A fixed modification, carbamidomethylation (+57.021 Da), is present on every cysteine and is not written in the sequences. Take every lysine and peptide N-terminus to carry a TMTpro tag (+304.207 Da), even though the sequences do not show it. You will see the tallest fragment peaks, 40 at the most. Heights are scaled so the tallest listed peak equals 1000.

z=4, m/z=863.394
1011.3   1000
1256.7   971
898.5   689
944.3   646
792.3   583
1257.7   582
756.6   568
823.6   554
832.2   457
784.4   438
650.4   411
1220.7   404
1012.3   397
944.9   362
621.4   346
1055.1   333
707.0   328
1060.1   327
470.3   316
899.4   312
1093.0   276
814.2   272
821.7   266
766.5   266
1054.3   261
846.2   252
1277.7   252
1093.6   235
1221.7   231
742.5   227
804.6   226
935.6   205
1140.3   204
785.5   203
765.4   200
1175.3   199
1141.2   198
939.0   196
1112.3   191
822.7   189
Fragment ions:
m/z 621.4: y5
m/z 766.5: y6-H2O
m/z 784.4: y6
m/z 785.5: y6 isotope
m/z 898.5: y7
m/z 899.4: y7 isotope
m/z 1054.3: b16++
m/z 1112.3: b17++
m/z 1140.3: b18++
m/z 1220.7: b19++
What it could be:
  MTEEEVEM[+15.9949]LVAGHEDSN[+0.9840]GCINYEAFVR 0.40
  M[+15.9949]TEEEVEMLVAGHEDSN[+0.9840]GCINYEAFVR 0.25
  M[+15.9949]TEEEVEMLVAGHEDSNGCIN[+0.9840]YEAFVR 0.05
  something else 0.30
Too few site-determining ions to place the modification firmly.

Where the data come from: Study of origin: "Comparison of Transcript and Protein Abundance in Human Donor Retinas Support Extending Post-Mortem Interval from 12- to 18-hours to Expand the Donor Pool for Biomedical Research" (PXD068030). Species sampled: Homo sapiens. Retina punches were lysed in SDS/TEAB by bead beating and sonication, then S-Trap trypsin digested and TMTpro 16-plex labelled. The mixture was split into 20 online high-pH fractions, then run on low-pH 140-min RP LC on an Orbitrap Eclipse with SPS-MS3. The sample: material: retina (macular punch inferior to fovea); mixed in multiplex: post-mortem interval 12 h and 18 h, 7 donors; fraction: high pH fraction 20% acetonitrile. Protein cleavage by trypsin. Acquisition details: instrument Orbitrap Eclipse, fragmentation CID. Fragments were measured at unit resolution, so match them within 0.5 m/z.